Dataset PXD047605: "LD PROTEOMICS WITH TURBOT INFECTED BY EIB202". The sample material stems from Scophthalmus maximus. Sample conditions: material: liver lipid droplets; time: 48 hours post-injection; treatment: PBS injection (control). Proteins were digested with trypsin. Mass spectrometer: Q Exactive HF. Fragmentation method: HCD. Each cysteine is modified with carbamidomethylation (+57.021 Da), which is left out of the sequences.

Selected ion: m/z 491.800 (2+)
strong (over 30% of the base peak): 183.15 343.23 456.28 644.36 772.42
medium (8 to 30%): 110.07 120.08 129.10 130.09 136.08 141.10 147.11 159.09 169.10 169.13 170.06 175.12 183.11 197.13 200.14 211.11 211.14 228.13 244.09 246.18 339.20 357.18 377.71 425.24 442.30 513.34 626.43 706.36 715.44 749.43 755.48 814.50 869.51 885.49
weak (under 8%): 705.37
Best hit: INEIAVPVK
Confidence in the match: 0.99
PTMs: none; Calculated monoisotopic mass: 981.5859 Da; Matched intensity: 35%; Backbone bonds with an ion: 8 of 8; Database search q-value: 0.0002; Residues whose order the peaks leave open: none
Peak identities:
y3+ 343.23
y5+ 513.34
y8+ 869.51
y1+ 147.11
b2+ 228.13
y1-H2O+ 129.10
y6+ 626.43
b3+ 357.18
y2+ 246.18
y1-NH3+ 130.09
a2+ 200.14
b2-NH3+ 211.11
y4+ 442.30